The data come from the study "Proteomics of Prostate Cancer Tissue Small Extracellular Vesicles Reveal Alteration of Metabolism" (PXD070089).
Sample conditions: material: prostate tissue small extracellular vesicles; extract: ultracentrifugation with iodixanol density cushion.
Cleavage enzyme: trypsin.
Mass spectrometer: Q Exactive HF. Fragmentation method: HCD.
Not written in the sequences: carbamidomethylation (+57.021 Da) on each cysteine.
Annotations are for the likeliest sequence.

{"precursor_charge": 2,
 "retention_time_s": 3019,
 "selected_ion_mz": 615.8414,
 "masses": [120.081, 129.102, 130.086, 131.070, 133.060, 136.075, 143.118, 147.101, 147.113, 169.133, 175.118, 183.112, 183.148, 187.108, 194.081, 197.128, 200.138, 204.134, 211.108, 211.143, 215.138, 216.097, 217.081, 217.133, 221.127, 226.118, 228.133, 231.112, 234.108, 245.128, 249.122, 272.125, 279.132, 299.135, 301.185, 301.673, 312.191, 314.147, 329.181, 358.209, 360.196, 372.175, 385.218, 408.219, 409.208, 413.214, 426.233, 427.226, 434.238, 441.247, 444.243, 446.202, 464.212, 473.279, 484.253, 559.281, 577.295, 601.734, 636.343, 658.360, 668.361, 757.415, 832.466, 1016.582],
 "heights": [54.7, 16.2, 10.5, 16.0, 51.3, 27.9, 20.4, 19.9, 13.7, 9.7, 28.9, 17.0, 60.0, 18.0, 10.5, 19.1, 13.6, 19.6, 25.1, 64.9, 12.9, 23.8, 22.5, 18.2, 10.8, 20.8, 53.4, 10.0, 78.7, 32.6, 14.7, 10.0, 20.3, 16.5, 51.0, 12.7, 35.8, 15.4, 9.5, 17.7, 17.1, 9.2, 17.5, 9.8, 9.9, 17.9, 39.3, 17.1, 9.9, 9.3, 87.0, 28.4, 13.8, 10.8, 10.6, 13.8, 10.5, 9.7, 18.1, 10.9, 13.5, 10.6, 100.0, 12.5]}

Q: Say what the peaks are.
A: 133.06 is y1, 234.11 is y2, 444.24 is y4, 249.12 is b2, 464.21 is b4, 577.30 is b5, 216.10 is y2-H2O, 217.08 is y2-NH3, 329.18 is y3-H2O, 426.23 is y4-H2O, 231.11 is b2-H2O, 446.20 is b4-H2O, 559.28 is b5-H2O, 221.13 is a2, 312.19 is int. TLP, 120.08 is imm(F)

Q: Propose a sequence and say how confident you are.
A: FTNTLPIPLTN
Confidence: very high

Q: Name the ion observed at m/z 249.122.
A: Peak m/z 249.122 -> b2: the first 2 residues (FT), charge 1+.